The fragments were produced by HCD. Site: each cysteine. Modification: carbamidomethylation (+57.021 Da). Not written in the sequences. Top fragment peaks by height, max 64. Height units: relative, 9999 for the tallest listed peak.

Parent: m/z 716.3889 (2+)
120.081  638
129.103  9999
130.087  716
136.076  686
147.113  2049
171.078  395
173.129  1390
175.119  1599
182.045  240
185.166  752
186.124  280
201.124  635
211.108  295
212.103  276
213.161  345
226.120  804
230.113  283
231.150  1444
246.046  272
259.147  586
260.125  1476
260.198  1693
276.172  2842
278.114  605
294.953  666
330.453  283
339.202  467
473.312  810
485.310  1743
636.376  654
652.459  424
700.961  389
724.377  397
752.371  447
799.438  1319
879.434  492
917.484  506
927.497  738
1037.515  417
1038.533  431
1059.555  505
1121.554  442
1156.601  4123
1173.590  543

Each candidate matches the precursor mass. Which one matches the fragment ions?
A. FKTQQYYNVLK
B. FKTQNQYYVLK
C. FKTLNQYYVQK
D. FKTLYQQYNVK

The answer is A, FKTQQYYNVLK. How many b and y ions match? 8 for A, 5 for B, 3 for C and 3 for D.

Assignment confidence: almost certain
Labelled peaks: 147.11: y1; 260.20: y2; 473.31: y4; 636.38: y5; 799.44: y6; 927.50: y7; 1156.60: y9; 276.17: b2; 129.10: y1-H2O; 130.09: y1-NH3; 1038.53: y8-NH3; 259.15: b2-NH3; 120.08: immonium F; 136.08: immonium Y